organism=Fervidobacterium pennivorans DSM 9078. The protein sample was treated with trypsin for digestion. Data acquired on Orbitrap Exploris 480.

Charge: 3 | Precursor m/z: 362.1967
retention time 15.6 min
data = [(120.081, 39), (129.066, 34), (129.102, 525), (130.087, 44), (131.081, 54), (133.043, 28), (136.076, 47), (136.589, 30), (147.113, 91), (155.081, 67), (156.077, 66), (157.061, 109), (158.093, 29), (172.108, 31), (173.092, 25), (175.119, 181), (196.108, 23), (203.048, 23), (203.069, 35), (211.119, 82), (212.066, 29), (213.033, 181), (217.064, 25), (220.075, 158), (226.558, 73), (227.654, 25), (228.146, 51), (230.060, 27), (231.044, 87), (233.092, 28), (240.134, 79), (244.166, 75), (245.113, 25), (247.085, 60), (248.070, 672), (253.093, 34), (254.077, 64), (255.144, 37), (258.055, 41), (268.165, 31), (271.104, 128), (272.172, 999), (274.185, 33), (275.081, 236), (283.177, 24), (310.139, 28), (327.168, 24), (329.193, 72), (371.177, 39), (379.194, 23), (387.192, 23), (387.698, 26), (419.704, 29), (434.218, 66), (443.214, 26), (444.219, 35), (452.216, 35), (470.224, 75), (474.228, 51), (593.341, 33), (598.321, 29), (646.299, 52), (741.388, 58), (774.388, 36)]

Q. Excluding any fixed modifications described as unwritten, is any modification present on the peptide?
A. None.

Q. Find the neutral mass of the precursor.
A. 1083.568 Da, from (m/z − 1.00728) × 3.

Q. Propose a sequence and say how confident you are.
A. NTKPGLSDPR 98%

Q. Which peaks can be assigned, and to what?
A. {"175.119": "y1+", "272.172": "y2+", "136.589": "y2++", "387.192": "y3+", "474.228": "y4+", "741.388": "y7+", "158.093": "y1-NH3+", "255.144": "y2-NH3+", "327.168": "b3-NH3+", "593.341": "b6-H2O+", "268.165": "int. PGL", "283.177": "int. KPG", "470.224": "int. PGLSD"}

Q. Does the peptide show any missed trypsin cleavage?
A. Zero missed sites.